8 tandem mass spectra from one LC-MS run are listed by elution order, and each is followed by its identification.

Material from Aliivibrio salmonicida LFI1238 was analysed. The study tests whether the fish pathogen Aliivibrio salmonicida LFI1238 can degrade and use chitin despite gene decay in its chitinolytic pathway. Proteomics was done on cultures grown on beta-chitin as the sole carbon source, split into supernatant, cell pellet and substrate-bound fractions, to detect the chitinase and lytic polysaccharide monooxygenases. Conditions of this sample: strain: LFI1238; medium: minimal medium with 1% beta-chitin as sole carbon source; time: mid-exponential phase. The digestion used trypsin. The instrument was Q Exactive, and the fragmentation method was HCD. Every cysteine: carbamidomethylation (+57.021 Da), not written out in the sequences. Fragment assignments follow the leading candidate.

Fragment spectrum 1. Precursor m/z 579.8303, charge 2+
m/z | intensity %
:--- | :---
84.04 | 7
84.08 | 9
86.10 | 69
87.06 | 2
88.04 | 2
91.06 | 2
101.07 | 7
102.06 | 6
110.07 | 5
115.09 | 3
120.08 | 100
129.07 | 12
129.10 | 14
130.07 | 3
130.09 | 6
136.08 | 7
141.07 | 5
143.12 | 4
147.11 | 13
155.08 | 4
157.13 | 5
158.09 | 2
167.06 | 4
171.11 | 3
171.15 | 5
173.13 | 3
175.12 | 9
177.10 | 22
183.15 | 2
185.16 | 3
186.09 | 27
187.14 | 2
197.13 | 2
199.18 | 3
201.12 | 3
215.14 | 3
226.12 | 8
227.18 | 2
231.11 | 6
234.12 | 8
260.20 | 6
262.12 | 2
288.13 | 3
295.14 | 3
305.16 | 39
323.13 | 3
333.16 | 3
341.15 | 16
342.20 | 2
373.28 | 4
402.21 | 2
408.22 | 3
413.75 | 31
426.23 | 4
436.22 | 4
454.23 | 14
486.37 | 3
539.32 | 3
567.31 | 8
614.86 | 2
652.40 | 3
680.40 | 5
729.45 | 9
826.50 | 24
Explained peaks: 147.11 = y1 +K; 260.20 = y2 +L; 373.28 = y3 +I; 486.37 = y4 +I; 729.45 = y7 +GAD; 826.50 = y8 +P; 413.75 = y8^2+; 129.07 = b2 +AG; 186.09 = b3 +G; 333.16 = b4 +F; 129.10 = y1-18; 130.09 = y1-17; 101.07 = a2; 158.09 = a3; 305.16 = a4; 155.08 = int(PG); 199.18 = int(II-28); 226.12 = int(PGA); 227.18 = int(II); 262.12 = int(GGF); 341.15 = int(PGAD); 342.20 = int(DII); 454.23 = int(PGADI); 567.31 = int(PGADII); 84.08 = immonium K-17; 86.10 = immonium L/I; 88.04 = immonium D; 120.08 = immonium F
Candidate peptides:
  AGGFPGADIILK [0.99]
Bonds covered: 8 of 11; Protein: aminomethyltransferase (VSAL_II0496, B6ERB8); Organism: Aliivibrio salmonicida

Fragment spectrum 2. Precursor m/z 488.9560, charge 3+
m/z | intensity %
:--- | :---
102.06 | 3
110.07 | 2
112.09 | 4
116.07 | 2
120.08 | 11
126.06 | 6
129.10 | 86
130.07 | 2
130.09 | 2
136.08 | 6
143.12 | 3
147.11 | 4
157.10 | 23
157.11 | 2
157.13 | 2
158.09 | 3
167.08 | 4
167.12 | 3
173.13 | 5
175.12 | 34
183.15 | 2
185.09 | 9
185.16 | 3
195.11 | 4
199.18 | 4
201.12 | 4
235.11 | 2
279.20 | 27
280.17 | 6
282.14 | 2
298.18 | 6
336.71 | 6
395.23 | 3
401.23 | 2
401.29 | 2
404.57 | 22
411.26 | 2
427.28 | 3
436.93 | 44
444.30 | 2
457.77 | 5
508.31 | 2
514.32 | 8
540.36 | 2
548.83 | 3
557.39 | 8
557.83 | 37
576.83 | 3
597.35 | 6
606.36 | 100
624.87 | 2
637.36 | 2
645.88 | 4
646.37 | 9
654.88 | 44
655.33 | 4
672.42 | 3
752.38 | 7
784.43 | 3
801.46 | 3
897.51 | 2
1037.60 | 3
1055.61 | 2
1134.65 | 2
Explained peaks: 175.12 = y1 +R; 444.30 = y3 +LR; 557.39 = y4 +I; 279.20 = y4^2+; 672.42 = y5 +D; 336.71 = y5^2+; 801.46 = y6 +E; 401.23 = y6^2+; 457.77 = y7^2+ +I; 514.32 = y8^2+ +L; 557.83 = y9^2+ +S; 606.36 = y10^2+ +P; 404.57 = y10^3+; 654.88 = y11^2+ +P; 436.93 = y11^3+; 157.10 = b2 +GV; 645.88 = b12^2+; 157.11 = y1-18; 158.09 = y1-17; 427.28 = y3-17; 540.36 = y4-17; 784.43 = y6-17; 897.51 = y7-17; 548.83 = y9-18^2+; 597.35 = y10-18^2+; 646.37 = y11-17^2+; 637.36 = b12-17^2+; 129.10 = a2; 167.08 = int(PS-18); 167.12 = int(PP-28); 173.13 = int(SL-28); 185.09 = int(PS); 195.11 = int(PP); 201.12 = int(SL); 280.17 = int(PSL-18); 282.14 = int(PPS); 298.18 = int(PSL); 395.23 = int(PPSL); 411.26 = int(PSLI); 508.31 = int(PPSLI); 655.33 = int(PSLIED); 102.06 = immonium E; 112.09 = immonium R-17
Candidate peptides:
  GVPPSLIEDILRR [0.99]
Bonds covered: 10 of 12; Protein: T-protein (tyrA, B6EGC4); Organism: Aliivibrio salmonicida

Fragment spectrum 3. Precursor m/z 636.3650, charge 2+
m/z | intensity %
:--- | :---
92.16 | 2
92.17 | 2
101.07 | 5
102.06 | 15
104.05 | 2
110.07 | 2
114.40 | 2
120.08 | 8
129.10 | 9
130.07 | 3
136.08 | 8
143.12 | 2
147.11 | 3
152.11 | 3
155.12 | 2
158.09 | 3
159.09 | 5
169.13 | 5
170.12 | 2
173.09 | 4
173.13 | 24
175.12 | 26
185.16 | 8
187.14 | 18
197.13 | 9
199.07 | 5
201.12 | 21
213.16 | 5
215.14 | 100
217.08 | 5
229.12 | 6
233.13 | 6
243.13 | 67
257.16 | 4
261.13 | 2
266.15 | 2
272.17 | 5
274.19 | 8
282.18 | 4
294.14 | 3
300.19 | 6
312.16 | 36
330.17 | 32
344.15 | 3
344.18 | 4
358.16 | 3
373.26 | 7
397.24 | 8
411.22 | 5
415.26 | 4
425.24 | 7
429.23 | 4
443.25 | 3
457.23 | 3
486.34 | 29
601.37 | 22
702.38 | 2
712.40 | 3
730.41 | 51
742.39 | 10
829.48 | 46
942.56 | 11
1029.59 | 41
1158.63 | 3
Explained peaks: 175.12 = y1 +R; 274.19 = y2 +V; 373.26 = y3 +V; 486.34 = y4 +L; 601.37 = y5 +D; 730.41 = y6 +E; 829.48 = y7 +V; 942.56 = y8 +L; 1029.59 = y9 +S; 1158.63 = y10 +E; 243.13 = b2 +LE; 330.17 = b3 +S; 443.25 = b4 +L; 158.09 = y1-17; 257.16 = y2-17; 712.40 = y6-18; 312.16 = b3-18; 425.24 = b4-18; 215.14 = a2; 415.26 = a4; 173.13 = int(SL-28); 185.16 = int(LV-28); 199.07 = int(ES-18); 201.12 = int(SL); 213.16 = int(LV); 217.08 = int(ES); 229.12 = int(VE); 282.18 = int(SLV-18); 300.19 = int(SLV); 344.15 = int(VED); 358.16 = int(EDL); 429.23 = int(ESLV); 457.23 = int(LVED); 102.06 = immonium E
Candidate peptides:
  LESLVEDLVVR [0.99]
Bonds covered: 10 of 10; Protein: Chaperone protein DnaK (dnaK, B6EKA1); Organism: Aliivibrio salmonicida

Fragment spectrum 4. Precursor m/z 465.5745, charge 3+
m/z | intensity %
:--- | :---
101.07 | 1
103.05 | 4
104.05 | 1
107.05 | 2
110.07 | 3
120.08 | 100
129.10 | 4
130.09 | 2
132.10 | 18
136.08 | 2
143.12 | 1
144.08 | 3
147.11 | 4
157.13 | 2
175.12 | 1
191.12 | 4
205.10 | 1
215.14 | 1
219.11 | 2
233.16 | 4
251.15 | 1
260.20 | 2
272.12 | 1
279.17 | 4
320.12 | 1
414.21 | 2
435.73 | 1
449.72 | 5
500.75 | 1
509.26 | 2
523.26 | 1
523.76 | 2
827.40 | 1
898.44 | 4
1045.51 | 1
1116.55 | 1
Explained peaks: 132.10 = y1 +I; 279.17 = y2 +F; 827.40 = b7; 414.21 = b7^2+; 898.44 = b8 +A; 449.72 = b8^2+; 1045.51 = b9 +F; 523.26 = b9^2+; 1116.55 = b10 +A; 191.12 = int(AF-28); 205.10 = int(FG); 219.11 = int(AF); 251.15 = int(HL); 320.12 = int(FGD); 110.07 = immonium H; 120.08 = immonium F
Candidate peptides:
  KEHLFGDAFAFI [0.90]
Bonds covered: 5 of 11; Protein: NAD(P)H-flavin reductase (fre, B6EPB0); Organism: Aliivibrio salmonicida

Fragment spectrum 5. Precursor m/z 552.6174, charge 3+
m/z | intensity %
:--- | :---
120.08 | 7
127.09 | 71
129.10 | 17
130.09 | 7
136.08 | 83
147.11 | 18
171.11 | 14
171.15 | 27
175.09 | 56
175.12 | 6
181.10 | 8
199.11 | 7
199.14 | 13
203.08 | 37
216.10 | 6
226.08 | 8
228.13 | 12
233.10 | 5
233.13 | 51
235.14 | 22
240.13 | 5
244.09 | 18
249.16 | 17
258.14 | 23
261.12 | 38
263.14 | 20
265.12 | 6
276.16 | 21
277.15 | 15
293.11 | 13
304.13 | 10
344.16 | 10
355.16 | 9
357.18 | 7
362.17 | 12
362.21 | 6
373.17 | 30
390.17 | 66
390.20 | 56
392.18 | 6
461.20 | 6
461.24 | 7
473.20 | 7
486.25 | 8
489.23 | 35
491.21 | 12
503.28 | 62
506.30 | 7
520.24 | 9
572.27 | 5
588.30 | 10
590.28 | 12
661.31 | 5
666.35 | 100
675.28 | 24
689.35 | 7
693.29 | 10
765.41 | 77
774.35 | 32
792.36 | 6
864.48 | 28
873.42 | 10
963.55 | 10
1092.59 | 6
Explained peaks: 147.11 = y1 +K; 276.16 = y2 +E; 390.20 = y3 +N; 503.28 = y4 +L; 666.35 = y5 +Y; 765.41 = y6 +V; 864.48 = y7 +V; 963.55 = y8 +V; 1092.59 = y9 +E; 203.08 = b2 +AM; 304.13 = b3 +T; 693.29 = b6 +PYE; 792.36 = b7 +V; 129.10 = y1-18; 130.09 = y1-17; 258.14 = y2-18; 373.17 = y3-17; 486.25 = y4-17; 675.28 = b6-18; 774.35 = b7-18; 873.42 = b8-18; 175.09 = a2; 171.11 = int(TP-28); 171.15 = int(VV-28); 181.10 = int(TP-18); 199.11 = int(TP); 199.14 = int(VV); 216.10 = int(NE-28); 226.08 = int(NE-18); 228.13 = int(LN); 233.10 = int(MT); 233.13 = int(PY-28); 235.14 = int(VY-28); 244.09 = int(NE); 249.16 = int(YL-28); 261.12 = int(PY); 263.14 = int(VY); 265.12 = int(YE-28); 277.15 = int(YL); 293.11 = int(YE); 344.16 = int(TPY-18); 357.18 = int(LNE); 362.17 = int(TPY); 362.21 = int(VVY); 390.17 = int(PYE); 392.18 = int(YEV); 489.23 = int(PYEV); 491.21 = int(TPYE); 520.24 = int(YLNE); 588.30 = int(PYEVV); 136.08 = immonium Y
Candidate peptides:
  AMTPYEVVVYLNEK [0.99]
Bonds covered: 11 of 13; Protein: Argininosuccinate synthase (argG, B6EMN8); Organism: Aliivibrio salmonicida

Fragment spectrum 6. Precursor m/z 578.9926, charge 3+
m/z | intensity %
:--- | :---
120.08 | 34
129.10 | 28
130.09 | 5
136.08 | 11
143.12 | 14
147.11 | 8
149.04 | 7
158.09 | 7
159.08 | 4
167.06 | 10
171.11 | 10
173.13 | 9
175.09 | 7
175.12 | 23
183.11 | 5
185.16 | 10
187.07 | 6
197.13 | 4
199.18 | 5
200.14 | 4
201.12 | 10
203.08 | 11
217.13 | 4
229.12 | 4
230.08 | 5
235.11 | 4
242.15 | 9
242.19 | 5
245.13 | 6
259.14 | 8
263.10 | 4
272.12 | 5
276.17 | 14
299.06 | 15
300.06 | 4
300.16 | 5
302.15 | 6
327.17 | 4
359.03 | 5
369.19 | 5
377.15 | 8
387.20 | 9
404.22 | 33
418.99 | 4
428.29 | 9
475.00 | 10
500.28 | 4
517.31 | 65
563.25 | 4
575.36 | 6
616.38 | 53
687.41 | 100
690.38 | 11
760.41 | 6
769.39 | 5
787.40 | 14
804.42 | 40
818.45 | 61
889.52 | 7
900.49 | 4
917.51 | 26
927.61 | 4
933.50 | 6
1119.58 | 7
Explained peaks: 175.12 = y1 +R; 276.17 = y2 +T; 404.22 = y3 +Q; 517.31 = y4 +L; 616.38 = y5 +V; 687.41 = y6 +A; 818.45 = y7 +M; 242.19 = b2 +KL; 428.29 = b4 +SV; 575.36 = b5 +F; 690.38 = b6 +D; 804.42 = b7 +N; 917.51 = b8 +I; 1119.58 = b10 +MA; 158.09 = y1-17; 259.14 = y2-17; 387.20 = y3-17; 500.28 = y4-17; 787.40 = b7-17; 889.52 = a8; 143.12 = int(AV-28); 171.11 = int(AV); 173.13 = int(LS-28); 175.09 = int(MA-28); 183.11 = int(LS-18); 201.12 = int(LS); 203.08 = int(MA); 230.08 = int(DN); 235.11 = int(FD-28); 242.15 = int(LQ); 263.10 = int(FD); 302.15 = int(MAV); 377.15 = int(FDN); 120.08 = immonium F
Candidate peptides:
  KLSVFDNIMAVLQTR [0.99]
Bonds covered: 12 of 14; Protein: Lipopolysaccharide export system ATP-binding protein LptB (VSAL_I0499, B6EMA3); Organism: Aliivibrio salmonicida

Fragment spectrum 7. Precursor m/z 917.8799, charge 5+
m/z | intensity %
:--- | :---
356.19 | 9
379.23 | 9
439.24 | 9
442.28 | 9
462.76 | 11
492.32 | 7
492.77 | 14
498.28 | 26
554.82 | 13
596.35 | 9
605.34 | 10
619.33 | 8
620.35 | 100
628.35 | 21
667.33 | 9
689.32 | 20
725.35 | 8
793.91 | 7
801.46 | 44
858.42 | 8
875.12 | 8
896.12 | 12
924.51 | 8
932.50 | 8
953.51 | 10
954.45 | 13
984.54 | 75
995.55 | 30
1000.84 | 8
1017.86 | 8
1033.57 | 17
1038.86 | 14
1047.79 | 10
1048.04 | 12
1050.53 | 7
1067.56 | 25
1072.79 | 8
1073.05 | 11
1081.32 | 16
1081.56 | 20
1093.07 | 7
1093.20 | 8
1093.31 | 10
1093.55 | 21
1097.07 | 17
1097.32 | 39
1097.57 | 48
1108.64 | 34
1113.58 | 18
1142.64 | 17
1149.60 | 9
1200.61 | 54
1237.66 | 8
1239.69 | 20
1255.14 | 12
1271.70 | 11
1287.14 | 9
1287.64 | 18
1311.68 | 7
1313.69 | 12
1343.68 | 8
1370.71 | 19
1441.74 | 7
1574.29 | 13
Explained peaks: 442.28 = y4; 605.34 = y5 +Y; 801.46 = y7 +PV; 932.50 = y8 +M; 1142.64 = y10 +PL; 1239.69 = y11 +P; 620.35 = y11^2+; 953.51 = y16^2+; 1287.14 = y21^2+; 858.42 = y21^3+; 1343.68 = y22^2+ +I; 896.12 = y22^3+; 1000.84 = y25^3+ +SNI; 1038.86 = y26^3+ +N; 1093.20 = y27^3+ +Y; 1255.14 = y21-64^2+; 1311.68 = y22-64^2+; 439.24 = int(PPLM); 1287.64 = y21^2+ M+1
Candidate peptides:
  TVPTLVDRELALYNSNIIM[Oxidation]EYLDERFPHPPLMPVYPVAR [0.90]
Bonds covered: 12 of 38; Protein: Stringent starvation protein A (sspA, B6ELJ0); Organism: Aliivibrio salmonicida
Probable second peptide in the scan: LNQFDAPPAILGFGISEPAQVEEAIK (3+, m/z 918.82): 356.19 = b3; 689.32 = b6; 984.54 = y9; 1067.56 = b10; 1113.58 = y10; 1200.61 = y11; 1237.66 = b12; 1313.69 = y12; 1370.71 = y13; 1441.74 = b14

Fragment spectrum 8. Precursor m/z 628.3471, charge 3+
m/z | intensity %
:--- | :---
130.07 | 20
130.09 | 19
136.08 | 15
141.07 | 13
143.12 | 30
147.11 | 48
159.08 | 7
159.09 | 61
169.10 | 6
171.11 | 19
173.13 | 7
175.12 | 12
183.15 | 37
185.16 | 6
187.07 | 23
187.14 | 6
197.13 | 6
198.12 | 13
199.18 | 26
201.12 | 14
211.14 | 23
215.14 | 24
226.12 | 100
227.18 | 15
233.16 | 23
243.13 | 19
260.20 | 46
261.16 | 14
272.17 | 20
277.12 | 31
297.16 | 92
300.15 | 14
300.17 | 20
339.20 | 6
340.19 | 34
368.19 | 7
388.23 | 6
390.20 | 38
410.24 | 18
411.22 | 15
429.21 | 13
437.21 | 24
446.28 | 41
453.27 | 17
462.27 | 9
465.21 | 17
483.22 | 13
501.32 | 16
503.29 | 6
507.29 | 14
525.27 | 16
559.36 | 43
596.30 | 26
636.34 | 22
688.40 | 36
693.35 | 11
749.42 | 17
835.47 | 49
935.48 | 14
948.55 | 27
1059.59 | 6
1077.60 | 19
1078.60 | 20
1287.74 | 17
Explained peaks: 147.11 = y1 +K; 260.20 = y2 +L; 446.28 = y3 +W; 559.36 = y4 +L; 688.40 = y5 +E; 835.47 = y6 +F; 948.55 = y7 +L; 1077.60 = y8 +E; 1287.74 = y10 +PI; 187.07 = b2 +AD; 300.15 = b3 +L; 525.27 = b5 +PQ; 596.30 = b6 +A; 693.35 = b7 +P; 935.48 = b9 +IE; 130.09 = y1-17; 1059.59 = y8-18; 159.08 = a2; 297.16 = int(PQA); 339.20 = int(LPQ); 340.19 = int(PIE); 390.20 = int(ELF); 410.24 = int(LPQA); 411.22 = int(APIE); 429.21 = int(ELW); 453.27 = int(PIEL); 503.29 = int(IELF); 507.29 = int(PQAPI); 636.34 = int(PQAPIE); 159.09 = immonium W; 1078.60 = y8 M+1
Candidate peptides:
  ADLPQAPIELFELWLK [0.99]
Bonds covered: 13 of 15; Protein: Pyridoxine/pyridoxamine 5'-phosphate oxidase (pdxH, B6EQ13); Organism: Aliivibrio salmonicida